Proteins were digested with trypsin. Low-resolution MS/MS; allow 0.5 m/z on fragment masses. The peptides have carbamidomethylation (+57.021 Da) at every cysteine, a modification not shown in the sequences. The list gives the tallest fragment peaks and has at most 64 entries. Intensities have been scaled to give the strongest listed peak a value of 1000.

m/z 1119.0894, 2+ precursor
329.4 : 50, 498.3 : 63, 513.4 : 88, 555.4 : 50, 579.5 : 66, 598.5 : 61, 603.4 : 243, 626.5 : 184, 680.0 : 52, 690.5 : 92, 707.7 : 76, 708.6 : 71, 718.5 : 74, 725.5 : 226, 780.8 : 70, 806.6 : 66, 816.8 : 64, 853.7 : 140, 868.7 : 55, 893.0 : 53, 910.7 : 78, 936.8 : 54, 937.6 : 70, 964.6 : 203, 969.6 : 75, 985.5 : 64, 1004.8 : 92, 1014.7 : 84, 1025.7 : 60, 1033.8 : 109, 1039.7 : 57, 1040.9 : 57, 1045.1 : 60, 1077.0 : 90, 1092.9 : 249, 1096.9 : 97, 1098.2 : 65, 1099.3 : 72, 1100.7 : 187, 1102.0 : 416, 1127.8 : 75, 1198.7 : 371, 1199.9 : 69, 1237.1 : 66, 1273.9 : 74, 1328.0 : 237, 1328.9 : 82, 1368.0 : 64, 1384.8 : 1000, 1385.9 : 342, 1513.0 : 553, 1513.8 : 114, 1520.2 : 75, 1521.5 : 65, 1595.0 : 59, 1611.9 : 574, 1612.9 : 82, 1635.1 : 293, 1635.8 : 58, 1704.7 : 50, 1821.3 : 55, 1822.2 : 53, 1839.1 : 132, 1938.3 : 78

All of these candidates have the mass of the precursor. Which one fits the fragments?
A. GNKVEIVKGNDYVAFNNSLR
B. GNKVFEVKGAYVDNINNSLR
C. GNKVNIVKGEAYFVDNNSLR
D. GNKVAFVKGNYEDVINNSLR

Best fit: C
b and y ions matched: 10 for A, 7 for B, 24 for C and 7 for D.

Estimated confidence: almost certain, 99%
Assigned peaks: [(603.4, "y5"), (718.5, "y6"), (964.6, "y8"), (1127.8, "y9"), (1198.7, "y10"), (1384.8, "y12"), (1513.0, "y13"), (1611.9, "y14"), (806.6, "y14++"), (1839.1, "y16"), (969.6, "y17++"), (1033.8, "y18++"), (513.4, "b5"), (626.5, "b6"), (725.5, "b7"), (853.7, "b8"), (910.7, "b9"), (1039.7, "b10"), (1273.9, "b12"), (1635.1, "b15"), (1595.0, "y14-NH3"), (707.7, "b7-H2O"), (1092.9, "b11-H2O"), (598.5, "a6"), (1199.9, "y10 isotope"), (1385.9, "y12 isotope"), (1513.8, "y13 isotope"), (1612.9, "y14 isotope")]